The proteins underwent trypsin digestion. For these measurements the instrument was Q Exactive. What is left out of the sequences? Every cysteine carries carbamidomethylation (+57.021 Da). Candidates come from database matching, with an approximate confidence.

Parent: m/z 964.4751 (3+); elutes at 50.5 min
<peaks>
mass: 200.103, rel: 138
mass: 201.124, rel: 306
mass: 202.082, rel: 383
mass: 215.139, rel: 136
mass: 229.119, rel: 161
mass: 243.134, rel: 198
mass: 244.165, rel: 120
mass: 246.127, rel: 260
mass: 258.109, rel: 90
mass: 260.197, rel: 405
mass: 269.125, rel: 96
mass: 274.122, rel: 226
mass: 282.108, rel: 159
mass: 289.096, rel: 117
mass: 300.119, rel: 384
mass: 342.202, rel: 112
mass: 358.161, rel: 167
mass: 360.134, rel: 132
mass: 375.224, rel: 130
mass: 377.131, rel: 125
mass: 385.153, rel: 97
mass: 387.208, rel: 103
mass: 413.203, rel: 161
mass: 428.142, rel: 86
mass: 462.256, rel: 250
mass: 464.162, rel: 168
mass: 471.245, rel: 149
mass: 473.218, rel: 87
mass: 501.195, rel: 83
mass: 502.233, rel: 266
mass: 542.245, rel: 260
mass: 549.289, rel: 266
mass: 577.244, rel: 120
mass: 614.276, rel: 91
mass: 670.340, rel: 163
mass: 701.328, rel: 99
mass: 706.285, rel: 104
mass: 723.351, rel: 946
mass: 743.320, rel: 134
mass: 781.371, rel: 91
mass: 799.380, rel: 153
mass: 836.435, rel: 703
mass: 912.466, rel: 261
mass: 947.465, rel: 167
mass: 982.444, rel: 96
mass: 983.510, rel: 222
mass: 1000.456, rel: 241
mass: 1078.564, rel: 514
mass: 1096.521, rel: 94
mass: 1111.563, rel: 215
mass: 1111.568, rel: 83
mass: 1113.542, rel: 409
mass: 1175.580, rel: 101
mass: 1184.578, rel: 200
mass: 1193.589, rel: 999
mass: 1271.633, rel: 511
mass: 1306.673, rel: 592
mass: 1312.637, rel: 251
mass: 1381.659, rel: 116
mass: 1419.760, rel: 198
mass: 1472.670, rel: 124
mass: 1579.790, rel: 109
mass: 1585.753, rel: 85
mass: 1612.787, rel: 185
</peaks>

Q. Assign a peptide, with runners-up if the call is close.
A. SNPSDLEKEIAQCLLDIELSSSSDIK
Estimated confidence: very high, 99%

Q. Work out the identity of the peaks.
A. int. AQ 200.103, int. LS 201.124, b2 202.082, int. LE-CO 215.139, int. DL 229.119, int. LE 243.134, int. CL-CO 246.127, y2 260.197, int. CL 274.122, b3-NH3 282.108, int. QC 289.096, int. PSD 300.119, int. LLD 342.202, int. DLE 358.161, int. AQC 360.134, y3 375.224, int. SSSD 377.131, int. CLL 387.208, int. PSDL 413.203, y4 462.256, int. LDIE 471.245, int. IAQC 473.218, b5 501.195, int. CLLD 502.233, int. PSDLE 542.245, y5 549.289, b6 614.276, int. PSDLEK 670.340, y7 723.351, b7 743.320, y8 836.435, y9-H2O 947.465, b9-H2O 982.444, b9 1000.456, y10 1078.564, b10-NH3 1096.521, b10 1113.542, y11-H2O 1175.580, b11 1184.578, y11 1193.589, y12 1306.673, b12 1312.637, y13 1419.760, b13 1472.670, y14 1579.790, b14 1585.753

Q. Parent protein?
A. 40S ribosomal protein S7 (PF3D7_1302800, Q8IET7), residues 11 to 36.

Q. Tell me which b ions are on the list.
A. b2, b5, b6, b7, b9, b10, b11, b12, b13 and b14.